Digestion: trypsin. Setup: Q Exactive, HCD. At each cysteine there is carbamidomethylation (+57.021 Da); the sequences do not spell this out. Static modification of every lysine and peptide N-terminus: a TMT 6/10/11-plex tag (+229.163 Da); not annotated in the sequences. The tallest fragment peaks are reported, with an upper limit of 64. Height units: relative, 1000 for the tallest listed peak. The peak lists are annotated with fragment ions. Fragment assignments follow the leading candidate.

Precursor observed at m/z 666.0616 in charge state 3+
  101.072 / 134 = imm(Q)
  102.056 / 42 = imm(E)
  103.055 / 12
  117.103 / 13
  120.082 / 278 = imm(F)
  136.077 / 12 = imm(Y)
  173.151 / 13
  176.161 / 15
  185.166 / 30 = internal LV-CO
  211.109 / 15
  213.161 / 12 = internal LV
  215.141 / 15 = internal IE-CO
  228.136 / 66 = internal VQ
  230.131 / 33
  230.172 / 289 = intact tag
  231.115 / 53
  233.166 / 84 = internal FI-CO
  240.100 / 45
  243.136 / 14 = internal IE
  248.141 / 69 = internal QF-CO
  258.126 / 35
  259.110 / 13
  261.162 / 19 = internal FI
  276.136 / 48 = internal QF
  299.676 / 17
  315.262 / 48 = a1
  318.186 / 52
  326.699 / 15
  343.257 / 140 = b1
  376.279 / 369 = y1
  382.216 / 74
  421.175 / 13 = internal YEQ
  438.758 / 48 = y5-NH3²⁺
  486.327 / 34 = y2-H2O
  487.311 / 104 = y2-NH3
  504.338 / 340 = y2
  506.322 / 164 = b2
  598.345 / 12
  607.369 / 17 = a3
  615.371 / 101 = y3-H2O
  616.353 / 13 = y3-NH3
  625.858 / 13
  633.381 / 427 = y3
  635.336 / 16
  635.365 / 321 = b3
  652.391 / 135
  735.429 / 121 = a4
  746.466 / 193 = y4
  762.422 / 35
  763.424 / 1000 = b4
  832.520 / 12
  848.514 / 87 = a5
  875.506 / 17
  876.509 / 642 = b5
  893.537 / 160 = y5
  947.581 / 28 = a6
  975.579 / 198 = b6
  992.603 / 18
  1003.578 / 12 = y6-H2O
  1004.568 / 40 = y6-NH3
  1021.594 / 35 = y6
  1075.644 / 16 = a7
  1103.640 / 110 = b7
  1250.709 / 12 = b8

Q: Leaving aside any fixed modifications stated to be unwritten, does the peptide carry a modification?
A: No modification to report.

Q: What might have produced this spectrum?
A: LYEQLVQFIEQK, probable, 90%

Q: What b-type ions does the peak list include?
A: b1, b2, b3, b4, b5, b6, b7 and b8.

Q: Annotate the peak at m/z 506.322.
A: At m/z 506.322 the ion is b2, which denotes the first 2 residues (LY), charge 1+.